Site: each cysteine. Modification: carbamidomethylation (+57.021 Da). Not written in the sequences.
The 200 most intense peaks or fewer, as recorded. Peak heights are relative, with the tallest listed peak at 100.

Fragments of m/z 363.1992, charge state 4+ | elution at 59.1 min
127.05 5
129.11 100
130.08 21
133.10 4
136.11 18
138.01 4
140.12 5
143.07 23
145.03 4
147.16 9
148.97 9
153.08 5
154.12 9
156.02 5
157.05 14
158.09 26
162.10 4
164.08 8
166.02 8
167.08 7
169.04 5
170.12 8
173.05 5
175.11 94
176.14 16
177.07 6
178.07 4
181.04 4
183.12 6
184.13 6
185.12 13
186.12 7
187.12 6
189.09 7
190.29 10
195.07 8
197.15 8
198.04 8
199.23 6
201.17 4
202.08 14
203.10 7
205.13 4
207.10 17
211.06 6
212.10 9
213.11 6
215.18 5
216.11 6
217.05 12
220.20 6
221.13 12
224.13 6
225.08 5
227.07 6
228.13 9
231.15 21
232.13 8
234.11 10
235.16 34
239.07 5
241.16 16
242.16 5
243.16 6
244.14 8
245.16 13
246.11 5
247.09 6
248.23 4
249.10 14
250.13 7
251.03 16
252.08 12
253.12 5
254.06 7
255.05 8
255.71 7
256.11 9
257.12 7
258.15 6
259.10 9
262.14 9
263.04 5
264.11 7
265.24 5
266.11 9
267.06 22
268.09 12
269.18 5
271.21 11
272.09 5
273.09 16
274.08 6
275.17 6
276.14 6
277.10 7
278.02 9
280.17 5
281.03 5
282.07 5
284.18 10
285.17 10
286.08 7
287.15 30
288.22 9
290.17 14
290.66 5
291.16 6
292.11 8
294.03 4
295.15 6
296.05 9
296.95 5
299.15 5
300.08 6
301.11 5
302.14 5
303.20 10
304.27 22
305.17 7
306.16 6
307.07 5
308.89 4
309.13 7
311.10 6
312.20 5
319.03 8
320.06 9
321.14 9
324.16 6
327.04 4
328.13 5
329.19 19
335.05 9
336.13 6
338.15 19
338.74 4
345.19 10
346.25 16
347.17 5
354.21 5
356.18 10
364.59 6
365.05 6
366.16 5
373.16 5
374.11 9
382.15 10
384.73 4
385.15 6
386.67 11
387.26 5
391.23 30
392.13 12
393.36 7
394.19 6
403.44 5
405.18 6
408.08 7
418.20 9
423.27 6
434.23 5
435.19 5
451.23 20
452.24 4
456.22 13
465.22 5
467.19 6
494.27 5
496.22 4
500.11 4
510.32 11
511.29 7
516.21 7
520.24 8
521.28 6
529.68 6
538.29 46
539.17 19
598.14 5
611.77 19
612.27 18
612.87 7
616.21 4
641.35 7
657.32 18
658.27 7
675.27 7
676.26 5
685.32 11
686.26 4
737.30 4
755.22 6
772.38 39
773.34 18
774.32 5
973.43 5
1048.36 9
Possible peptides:
1) VKFFRPHFTDR (99%)
PTMs: none | Share of listed intensity explained: 19% | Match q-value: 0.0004 | From protein: Quinone-dependent D-lactate dehydrogenase (dld, P06149) | Organism: Escherichia coli | Observed mass: 1448.768 Da | Stretches of unproven order: V1-K2, F3-R5
Peak labels: 158.09 (y1-NH3); 175.11 (y1); 228.13 (b2); 273.09 (y2-NH3); 290.17 (y2); 338.15 (y5++); 386.67 (y6++); 391.23 (y3); 520.24 (y4-H2O); 538.29 (y4); 539.17 (y4 13C); 611.77 (y9++); 772.38 (y6); 773.34 (y6 13C)

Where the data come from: The material is from Escherichia coli. Sample details: material: cells. Digested with trypsin. Instrument for these spectra: Orbitrap Fusion Lumos. Expect fragment mass errors of up to 0.5 m/z.